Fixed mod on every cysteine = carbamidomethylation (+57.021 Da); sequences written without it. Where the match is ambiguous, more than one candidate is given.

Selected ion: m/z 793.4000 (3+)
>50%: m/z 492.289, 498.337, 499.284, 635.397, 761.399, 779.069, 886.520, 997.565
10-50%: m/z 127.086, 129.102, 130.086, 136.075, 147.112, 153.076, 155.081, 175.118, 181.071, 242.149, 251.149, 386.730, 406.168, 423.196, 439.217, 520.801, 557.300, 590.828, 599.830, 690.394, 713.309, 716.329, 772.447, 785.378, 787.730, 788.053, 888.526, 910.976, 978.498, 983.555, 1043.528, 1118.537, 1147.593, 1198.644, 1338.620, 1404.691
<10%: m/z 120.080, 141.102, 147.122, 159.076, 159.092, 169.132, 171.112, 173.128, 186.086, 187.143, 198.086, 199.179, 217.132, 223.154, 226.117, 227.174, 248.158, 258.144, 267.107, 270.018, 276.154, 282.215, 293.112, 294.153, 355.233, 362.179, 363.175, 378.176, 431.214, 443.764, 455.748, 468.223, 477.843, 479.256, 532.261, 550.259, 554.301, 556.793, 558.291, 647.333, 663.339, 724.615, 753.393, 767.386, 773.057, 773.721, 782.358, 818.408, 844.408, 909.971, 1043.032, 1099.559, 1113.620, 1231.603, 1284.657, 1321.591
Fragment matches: 175.118 = y1+, 498.337 = y4+, 635.397 = y5+, 772.447 = y6+, 386.730 = y6++, 997.565 = y8+, 499.284 = y8++, 556.793 = y9++, 1404.691 = y11+, 909.971 = y15++, 978.498 = y16++, 1043.032 = y17++, 1099.559 = y18++, 181.071 = b1+, 294.153 = b2+, 423.196 = b3+, 431.214 = b7++, 153.076 = a1+, 787.730 = precursor-NH3+++, 363.175 = internal-PQH, 136.075 = imm Y, 1043.528 = y17++ isotope
Rank 1: (+43.01)-HLEHSTIIYEDPQHHPLLR
Estimated probability: 99%
Modifications: carbamylation on the N-terminus | Molecular formula: C106H160N32O31 | Calculated monoisotopic mass: 2377.1927 Da | Precursor mass error: -6.1 ppm | Protein match: DDB1- and CUL4-associated factor 7 (DCAF7, P61962) | Species: Homo sapiens | Residues whose order the peaks leave open: S5-I7, Y9-E10, P12-Q13, P16-L18

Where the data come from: The biological material was derived from Homo sapiens. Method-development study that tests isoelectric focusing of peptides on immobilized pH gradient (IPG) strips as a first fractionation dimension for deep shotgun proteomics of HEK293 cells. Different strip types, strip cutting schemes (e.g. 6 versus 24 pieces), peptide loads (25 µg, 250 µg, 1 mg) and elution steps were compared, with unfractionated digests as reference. Sample details: run type: fraction series; strain: HEK293; material: cells; dose: 1 mg peptide; fraction: 03. The proteins underwent trypsin digestion. Fragment ions were generated by HCD.